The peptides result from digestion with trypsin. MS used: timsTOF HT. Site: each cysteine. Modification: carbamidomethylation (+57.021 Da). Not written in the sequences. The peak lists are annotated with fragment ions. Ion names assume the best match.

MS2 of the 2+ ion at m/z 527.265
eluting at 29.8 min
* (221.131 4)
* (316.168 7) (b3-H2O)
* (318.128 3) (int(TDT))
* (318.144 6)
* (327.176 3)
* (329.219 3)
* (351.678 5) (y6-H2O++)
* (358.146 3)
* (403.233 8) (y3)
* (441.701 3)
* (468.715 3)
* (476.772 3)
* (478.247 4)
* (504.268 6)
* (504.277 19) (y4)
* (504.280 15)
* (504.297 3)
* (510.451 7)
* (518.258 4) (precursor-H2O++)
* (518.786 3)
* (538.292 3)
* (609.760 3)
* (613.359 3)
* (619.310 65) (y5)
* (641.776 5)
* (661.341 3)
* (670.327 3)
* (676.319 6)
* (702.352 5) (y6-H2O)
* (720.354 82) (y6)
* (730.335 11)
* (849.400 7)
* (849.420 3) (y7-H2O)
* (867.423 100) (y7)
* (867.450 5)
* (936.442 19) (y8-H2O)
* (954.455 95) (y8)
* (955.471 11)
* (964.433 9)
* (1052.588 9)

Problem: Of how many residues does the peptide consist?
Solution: 9 amino acid residues.

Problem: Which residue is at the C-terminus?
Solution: R, arginine.

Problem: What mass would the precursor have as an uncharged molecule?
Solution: Taking the proton mass 1.00728 off the m/z and then multiplying by 2 gives 1052.515 Da.

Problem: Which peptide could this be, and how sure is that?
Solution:
1) VSFTDTVER (firm, 99%)

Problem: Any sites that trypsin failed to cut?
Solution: The peptide contains none.

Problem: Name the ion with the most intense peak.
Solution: The ion y7 accounts for m/z 867.423: the last 7 residues (FTDTVER), charge 1+.

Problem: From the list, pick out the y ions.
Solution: y3, y4, y5, y6, y7 and y8.